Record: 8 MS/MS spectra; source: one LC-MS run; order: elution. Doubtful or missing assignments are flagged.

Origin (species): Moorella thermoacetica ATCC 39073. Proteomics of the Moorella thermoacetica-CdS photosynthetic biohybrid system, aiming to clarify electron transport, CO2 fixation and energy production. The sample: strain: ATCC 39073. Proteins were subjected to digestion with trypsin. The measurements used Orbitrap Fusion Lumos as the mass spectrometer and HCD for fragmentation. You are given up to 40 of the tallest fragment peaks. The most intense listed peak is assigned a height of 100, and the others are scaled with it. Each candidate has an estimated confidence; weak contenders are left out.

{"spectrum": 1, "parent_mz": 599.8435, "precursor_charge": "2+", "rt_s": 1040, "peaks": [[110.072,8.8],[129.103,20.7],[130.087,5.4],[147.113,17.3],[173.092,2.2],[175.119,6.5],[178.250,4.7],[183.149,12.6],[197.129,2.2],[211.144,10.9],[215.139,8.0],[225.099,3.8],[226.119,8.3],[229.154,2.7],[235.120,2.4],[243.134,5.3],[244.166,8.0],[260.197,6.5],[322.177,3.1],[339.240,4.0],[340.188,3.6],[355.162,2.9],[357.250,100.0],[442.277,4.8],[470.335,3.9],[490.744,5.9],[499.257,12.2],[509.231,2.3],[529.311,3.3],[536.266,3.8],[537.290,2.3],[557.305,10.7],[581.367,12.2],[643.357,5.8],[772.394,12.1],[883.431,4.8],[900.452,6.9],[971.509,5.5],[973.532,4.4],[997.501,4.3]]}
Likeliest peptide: KVSVEVPAAGNK
Estimated confidence: probable, 90%
Mods: none
Elemental formula: C52H91N15O17
Precursor error: +0.6 ppm
Marked peaks: y1-H2O at 129.10 | y1-NH3 at 130.09 | y1 at 147.11 | b2-NH3 at 211.14 | y6 at 557.31 | y10 at 971.51

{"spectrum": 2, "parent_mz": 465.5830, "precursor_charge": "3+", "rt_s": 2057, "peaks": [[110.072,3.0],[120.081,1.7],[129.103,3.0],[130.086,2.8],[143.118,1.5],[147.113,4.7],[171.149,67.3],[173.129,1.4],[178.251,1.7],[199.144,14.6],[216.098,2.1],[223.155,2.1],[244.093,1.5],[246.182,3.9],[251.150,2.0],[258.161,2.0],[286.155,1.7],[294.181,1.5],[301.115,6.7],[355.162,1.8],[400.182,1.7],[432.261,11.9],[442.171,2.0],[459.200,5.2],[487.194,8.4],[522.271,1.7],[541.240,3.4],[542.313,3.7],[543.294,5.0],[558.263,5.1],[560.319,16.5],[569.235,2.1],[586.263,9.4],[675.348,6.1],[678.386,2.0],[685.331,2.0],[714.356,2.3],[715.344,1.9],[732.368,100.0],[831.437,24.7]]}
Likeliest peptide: IAPHEHAFFIGR
Estimated confidence: possible, 60%
Marked peaks: imm H at 110.07 | imm F at 120.08 | b6 at 685.33
Further peaks fit a co-eluting peptide: VVGDQWVK [z=2] - y1 at 147.11 | b2 at 199.14 | y2 at 246.18 | y3 at 432.26 | y4 at 560.32 | y5 at 675.35 | y6 at 732.37 | y7 at 831.44

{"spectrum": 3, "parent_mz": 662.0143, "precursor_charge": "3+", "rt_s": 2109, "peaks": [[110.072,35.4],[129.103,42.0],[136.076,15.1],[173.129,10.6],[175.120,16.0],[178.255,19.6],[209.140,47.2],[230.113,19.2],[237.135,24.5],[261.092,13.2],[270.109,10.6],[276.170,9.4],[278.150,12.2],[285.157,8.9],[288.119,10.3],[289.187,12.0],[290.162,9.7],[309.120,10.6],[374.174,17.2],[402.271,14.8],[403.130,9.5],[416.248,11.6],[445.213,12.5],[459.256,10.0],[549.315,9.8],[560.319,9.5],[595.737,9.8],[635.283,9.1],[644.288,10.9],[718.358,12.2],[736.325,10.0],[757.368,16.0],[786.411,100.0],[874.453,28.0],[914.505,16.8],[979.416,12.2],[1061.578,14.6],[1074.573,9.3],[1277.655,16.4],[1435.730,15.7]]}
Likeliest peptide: HVAAGISASEFKPEGQVTR
Estimated confidence: confident, 99%
Mods: none
Elemental formula: C86H138N26O28
Precursor error: +1.9 ppm
Marked peaks: imm H at 110.07 | y1 at 175.12 | a2 at 209.14 | b2 at 237.14 | int ASE-H2O at 270.11 | y2 at 276.17 | int GQV at 285.16 | int ASE at 288.12 | b3-H2O at 290.16 | b6 at 549.32 | y5 at 560.32 | y13++ at 718.36 | y7 at 786.41 | y17++ at 874.45 | y8 at 914.51 | y9 at 1061.58 | y11 at 1277.66 | y13 at 1435.73

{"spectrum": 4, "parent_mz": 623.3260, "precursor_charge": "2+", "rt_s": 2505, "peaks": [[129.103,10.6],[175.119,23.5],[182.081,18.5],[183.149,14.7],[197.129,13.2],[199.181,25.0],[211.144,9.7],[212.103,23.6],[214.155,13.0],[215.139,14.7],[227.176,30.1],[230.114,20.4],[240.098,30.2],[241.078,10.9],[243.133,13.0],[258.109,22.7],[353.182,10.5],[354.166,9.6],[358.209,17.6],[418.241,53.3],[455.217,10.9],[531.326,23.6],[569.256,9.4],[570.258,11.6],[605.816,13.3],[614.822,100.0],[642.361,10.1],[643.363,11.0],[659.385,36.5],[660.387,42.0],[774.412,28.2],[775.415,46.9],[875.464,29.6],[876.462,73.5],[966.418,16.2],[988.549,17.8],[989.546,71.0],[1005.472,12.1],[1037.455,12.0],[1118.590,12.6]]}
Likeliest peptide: QELTDQIGSVR
Estimated confidence: confident, 99%
Mods: none
Elemental formula: C51H88N16O20
Precursor error: +1.1 ppm
Marked peaks: y1 at 175.12 | int LT-H2O at 197.13 | int LT at 215.14 | a2 at 230.11 | b2-H2O at 240.10 | int EL at 243.13 | b2 at 258.11 | b3-H2O at 353.18 | b3-NH3 at 354.17 | y4 at 418.24 | b4-NH3 at 455.22 | y5 at 531.33 | b5-H2O at 569.26 | y6-NH3 at 642.36 | y6 at 659.39 | y7 at 774.41 | y8 at 875.46 | y9 at 988.55

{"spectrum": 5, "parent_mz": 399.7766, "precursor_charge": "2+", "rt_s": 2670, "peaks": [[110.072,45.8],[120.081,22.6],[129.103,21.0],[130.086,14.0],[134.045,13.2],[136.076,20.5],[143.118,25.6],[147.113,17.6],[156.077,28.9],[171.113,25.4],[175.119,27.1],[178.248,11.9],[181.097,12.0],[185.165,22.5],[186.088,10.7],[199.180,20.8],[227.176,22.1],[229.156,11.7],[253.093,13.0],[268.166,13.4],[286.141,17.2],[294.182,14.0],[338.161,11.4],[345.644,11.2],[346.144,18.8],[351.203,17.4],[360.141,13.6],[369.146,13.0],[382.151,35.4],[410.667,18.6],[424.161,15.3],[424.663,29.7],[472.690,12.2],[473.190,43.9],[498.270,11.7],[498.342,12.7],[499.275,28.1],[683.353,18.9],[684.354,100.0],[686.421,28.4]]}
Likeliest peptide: IVNVLLK
Estimated confidence: possible, 60%
Marked peaks: y1-H2O at 129.10 | y1-NH3 at 130.09 | y1 at 147.11 | a2 at 185.17

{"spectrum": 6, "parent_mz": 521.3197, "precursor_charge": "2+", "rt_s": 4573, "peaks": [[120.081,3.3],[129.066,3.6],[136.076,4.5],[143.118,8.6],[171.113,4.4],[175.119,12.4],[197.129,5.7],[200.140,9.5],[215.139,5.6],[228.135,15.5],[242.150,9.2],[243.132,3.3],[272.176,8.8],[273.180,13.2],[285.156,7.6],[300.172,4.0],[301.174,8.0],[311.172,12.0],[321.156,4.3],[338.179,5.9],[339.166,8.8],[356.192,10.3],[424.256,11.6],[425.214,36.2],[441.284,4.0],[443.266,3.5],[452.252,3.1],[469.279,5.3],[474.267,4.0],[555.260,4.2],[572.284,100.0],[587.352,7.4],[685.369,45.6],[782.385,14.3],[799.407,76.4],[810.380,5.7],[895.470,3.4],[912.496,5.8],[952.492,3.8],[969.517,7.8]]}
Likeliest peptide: VAELVELIR
Estimated confidence: possible, 50%
Marked peaks: a2 at 143.12 | b2 at 171.11 | y1 at 175.12
Further peaks fit a co-eluting peptide: AGLNLFSYR [z=2] - b2 at 129.07 | b3 at 242.15 | y2 at 338.18 | b4 at 356.19 | y3 at 425.21 | b5 at 469.28 | y4 at 572.28 | y5 at 685.37 | y6 at 799.41 | y7 at 912.50 | y8 at 969.52

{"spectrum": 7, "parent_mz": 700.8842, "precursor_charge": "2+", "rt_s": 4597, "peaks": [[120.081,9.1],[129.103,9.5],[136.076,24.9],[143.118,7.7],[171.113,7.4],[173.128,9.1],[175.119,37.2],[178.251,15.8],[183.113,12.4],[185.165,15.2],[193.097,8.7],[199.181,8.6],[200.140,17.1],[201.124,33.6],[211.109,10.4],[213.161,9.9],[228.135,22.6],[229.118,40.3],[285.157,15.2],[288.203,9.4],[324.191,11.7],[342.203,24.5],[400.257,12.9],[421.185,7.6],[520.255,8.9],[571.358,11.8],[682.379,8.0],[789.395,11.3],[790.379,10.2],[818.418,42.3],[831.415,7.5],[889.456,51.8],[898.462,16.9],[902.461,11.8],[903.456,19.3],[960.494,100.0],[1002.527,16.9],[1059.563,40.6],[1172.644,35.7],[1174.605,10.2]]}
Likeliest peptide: EVLVAAGQLVMDR
Estimated confidence: confident, 99%
Mods: none
Elemental formula: C60H105N17O19S
Precursor error: +3.2 ppm
Marked peaks: int VA-CO at 143.12 | int VA at 171.11 | y1 at 175.12 | int VL-CO at 185.17 | a2 at 201.12 | b2-H2O at 211.11 | int VL at 213.16 | b2 at 229.12 | b3-H2O at 324.19 | b3 at 342.20 | y3 at 421.19 | y4 at 520.26 | y7 at 818.42 | y8 at 889.46 | y9 at 960.49 | y10 at 1059.56 | y11 at 1172.64

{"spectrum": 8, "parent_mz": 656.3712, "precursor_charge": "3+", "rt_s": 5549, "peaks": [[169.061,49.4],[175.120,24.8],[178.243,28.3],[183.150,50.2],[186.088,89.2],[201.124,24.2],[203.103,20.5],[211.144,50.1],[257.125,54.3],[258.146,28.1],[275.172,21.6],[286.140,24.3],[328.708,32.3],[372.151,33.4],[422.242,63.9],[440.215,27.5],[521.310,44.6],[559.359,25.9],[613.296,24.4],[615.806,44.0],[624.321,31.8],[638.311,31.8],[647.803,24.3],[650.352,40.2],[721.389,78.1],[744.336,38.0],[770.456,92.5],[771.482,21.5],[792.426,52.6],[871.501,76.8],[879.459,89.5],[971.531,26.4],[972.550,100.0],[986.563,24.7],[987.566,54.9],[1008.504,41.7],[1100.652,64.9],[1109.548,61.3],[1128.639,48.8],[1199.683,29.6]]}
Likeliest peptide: AANDLGIIAGVTTNPSLIAR
Estimated confidence: probable, 95%
Mods: none
Elemental formula: C85H147N25O28
Precursor error: +3.6 ppm
Marked peaks: y1 at 175.12 | b3 at 257.13 | int GVT at 258.15 | int DLG at 286.14 | y6++ at 328.71 | b4 at 372.15 | y5 at 559.36 | b7-NH3 at 638.31 | y7 at 770.46 | y8 at 871.50 | b10-NH3 at 879.46 | y9 at 972.55 | y11 at 1128.64 | y12 at 1199.68